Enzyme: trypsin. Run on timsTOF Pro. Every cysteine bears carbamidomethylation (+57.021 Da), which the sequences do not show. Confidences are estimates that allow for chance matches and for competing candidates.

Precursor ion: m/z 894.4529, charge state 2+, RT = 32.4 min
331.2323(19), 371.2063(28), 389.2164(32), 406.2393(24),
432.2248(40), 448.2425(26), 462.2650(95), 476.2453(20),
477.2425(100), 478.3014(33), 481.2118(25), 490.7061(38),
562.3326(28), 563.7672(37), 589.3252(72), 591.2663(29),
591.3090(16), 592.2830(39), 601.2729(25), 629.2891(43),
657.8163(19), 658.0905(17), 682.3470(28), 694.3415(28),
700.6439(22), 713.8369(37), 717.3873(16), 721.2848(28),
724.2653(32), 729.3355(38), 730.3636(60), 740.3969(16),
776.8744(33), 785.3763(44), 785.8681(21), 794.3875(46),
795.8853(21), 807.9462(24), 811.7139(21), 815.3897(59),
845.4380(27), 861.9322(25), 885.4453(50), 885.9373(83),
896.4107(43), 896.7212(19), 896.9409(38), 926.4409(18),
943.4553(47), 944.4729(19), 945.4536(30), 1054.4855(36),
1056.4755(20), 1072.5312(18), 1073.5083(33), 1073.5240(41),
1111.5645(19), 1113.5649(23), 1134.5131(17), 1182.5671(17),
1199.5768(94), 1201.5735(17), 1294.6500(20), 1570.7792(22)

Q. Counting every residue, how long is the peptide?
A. It has 15 residues.

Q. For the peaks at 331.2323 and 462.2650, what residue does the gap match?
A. That is a gap of 131.0327, so it matches methionine (M) (residue mass 131.0405).

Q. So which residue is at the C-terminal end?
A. The residue is lysine (K).

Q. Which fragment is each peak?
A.
  331.2323 y3
  462.2650 y4
  591.3090 y5
  815.3897 y7
  943.4553 y8
  1199.5768 y10
  730.3636 y12++
  794.3875 y13++
  476.2453 b4
  589.3252 b5
  717.3873 b6
  845.4380 b7
  729.3355 b12++
  1570.7792 b13
  785.8681 b13++
  926.4409 y8-NH3
  1054.4855 y9-NH3
  1182.5671 y10-NH3
  1294.6500 y11-H2O
  785.3763 y13-H2O++
  776.8744 b13-H2O++
  885.4453 parent-H2O++
  885.9373 parent-NH3++
  389.2164 int. LQF
  481.2118 int. QQHS

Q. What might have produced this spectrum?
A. SLQFLQQQHSEMLAK (near certain, 99%)